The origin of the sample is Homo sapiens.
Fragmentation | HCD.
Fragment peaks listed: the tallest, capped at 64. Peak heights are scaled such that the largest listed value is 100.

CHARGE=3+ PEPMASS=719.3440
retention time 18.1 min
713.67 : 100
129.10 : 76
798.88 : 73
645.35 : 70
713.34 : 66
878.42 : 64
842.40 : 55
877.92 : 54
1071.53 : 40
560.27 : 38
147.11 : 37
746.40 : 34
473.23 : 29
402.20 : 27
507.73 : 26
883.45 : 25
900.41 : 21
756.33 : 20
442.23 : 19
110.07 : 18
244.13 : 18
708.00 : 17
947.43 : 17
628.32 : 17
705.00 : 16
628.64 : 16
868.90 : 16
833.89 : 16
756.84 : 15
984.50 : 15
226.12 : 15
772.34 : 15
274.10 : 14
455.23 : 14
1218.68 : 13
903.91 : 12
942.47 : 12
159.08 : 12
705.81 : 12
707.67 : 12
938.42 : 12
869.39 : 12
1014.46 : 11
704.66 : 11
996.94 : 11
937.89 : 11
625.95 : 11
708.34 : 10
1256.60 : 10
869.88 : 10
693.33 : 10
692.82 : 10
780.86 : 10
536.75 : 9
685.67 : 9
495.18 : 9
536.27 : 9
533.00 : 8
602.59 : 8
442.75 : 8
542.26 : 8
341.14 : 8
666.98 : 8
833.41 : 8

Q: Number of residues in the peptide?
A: It contains 21 residues.

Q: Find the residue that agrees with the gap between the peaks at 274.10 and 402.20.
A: The two peaks differ by 128.10; this matches lysine (K), residue mass 128.09.

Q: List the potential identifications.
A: TGDKASPDQNASTHTPQSSVK
Match probability: 0.99
Next best: none in contention

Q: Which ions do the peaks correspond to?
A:
110.07: imm. H
129.10: y1-H2O
147.11: y1
159.08: b2
226.12: internal PQ
244.13: internal DK
274.10: b3
402.20: b4
442.23: y8++
455.23: b5-H2O
473.23: b5
507.73: b10++
536.27: y10++
542.26: b6-H2O
560.27: b6
628.32: y18+++
645.35: y6
705.81: b14++
713.34: precursor-H2O+++
713.67: precursor-NH3+++
746.40: y7
756.33: b15++
772.34: b8
798.88: y15++
833.41: y16-H2O++
833.89: y16-NH3++
842.40: y16++
868.90: b17++
869.39: y17-NH3++
877.92: y17++
878.42: y17++ M+1
883.45: y8
900.41: b9
903.91: b18-NH3++
984.50: y9
996.94: b20-NH3++
1014.46: b10
1071.53: y10